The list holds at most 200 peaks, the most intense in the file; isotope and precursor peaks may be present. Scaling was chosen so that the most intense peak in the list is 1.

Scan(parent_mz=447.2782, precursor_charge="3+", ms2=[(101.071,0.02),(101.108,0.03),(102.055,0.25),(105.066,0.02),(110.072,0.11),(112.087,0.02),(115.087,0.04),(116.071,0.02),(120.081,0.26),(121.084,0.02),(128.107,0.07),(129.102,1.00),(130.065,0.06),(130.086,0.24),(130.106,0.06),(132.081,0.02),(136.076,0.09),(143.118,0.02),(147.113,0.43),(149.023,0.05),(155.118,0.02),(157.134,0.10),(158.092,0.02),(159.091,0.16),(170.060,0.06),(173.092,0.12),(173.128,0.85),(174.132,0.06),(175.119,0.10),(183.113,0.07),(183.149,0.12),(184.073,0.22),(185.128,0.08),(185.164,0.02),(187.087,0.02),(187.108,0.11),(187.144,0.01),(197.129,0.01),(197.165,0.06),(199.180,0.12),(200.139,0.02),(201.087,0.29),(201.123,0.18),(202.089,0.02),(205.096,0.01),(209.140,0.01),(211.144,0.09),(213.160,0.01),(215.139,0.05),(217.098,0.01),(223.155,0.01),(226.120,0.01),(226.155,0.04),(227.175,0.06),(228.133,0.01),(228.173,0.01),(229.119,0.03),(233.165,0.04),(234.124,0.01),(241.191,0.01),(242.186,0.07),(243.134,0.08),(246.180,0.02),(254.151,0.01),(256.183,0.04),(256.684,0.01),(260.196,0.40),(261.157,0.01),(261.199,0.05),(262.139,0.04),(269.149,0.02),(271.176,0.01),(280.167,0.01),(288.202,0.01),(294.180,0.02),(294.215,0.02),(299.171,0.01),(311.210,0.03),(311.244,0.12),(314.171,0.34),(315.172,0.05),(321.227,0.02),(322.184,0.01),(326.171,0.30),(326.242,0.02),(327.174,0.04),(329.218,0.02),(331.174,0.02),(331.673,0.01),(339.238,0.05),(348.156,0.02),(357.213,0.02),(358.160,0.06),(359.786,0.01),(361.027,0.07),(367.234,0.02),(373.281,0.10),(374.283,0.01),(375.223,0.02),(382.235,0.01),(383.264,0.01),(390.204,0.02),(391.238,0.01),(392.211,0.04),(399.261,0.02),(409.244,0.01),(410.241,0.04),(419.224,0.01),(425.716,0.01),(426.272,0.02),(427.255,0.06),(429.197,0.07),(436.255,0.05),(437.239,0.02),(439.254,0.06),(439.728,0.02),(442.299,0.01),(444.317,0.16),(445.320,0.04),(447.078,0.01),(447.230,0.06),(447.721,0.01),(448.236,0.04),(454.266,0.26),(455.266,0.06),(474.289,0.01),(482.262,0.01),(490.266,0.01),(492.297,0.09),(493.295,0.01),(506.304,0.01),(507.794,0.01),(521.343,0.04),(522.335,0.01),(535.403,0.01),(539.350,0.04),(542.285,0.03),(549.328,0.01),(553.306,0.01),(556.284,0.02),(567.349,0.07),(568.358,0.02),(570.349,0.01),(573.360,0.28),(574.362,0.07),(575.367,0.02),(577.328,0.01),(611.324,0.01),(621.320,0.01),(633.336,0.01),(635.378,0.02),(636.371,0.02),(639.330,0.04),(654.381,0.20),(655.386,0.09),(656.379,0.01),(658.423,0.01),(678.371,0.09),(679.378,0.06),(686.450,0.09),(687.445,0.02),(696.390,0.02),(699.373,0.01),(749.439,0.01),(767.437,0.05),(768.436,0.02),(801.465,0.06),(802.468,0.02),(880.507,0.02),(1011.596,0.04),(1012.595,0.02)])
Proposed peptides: unassigned
Precursor neutral mass: 1338.813 Da

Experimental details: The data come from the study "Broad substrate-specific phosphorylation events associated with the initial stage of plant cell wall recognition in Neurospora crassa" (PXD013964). Sample from Neurospora crassa. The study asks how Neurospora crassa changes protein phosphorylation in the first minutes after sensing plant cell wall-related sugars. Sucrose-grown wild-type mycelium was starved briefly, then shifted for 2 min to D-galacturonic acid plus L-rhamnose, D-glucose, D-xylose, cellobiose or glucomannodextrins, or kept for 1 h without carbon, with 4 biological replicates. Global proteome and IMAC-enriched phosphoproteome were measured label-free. The peptides come from proteins digested with trypsin. The peptides were measured on Q Exactive.